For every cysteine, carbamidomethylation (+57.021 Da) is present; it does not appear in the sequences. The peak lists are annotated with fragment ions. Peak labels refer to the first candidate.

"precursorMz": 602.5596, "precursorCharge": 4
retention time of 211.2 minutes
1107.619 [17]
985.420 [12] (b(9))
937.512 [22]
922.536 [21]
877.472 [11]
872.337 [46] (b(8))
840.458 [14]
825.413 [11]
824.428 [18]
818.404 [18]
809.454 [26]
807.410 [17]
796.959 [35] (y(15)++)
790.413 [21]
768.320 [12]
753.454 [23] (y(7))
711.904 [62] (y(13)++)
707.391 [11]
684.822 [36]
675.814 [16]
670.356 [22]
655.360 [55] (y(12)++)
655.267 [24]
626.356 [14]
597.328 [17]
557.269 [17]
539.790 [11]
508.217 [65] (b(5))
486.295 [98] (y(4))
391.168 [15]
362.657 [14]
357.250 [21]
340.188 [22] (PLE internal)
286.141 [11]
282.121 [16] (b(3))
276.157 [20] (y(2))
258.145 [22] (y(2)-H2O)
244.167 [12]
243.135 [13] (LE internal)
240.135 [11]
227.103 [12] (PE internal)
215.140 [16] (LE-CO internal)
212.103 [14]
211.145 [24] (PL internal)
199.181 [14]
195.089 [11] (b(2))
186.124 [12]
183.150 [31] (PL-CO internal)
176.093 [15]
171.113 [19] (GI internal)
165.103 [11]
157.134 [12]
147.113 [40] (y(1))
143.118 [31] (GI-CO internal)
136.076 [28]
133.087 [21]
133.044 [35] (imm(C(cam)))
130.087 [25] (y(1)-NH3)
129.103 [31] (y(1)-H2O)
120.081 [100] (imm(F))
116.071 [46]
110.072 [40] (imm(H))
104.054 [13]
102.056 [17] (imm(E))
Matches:
1. HGSPEFCGILGERVDPAVPLEK: confident, 99%
Modified residues: only the fixed ones
Calculated monoisotopic mass: 2406.2002 Da
Matched intensity: 59%
Backbone bonds with an ion: 11 of 21
Organism: Homo sapiens
Measured neutral mass: 2406.209 Da

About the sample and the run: Taxon: Homo sapiens. The sample: material: colorectal tissue, microdissected cells (FFPE); clinical group: adenoma. The protein sample was treated with trypsin for digestion. Method used for fragmentation: HCD.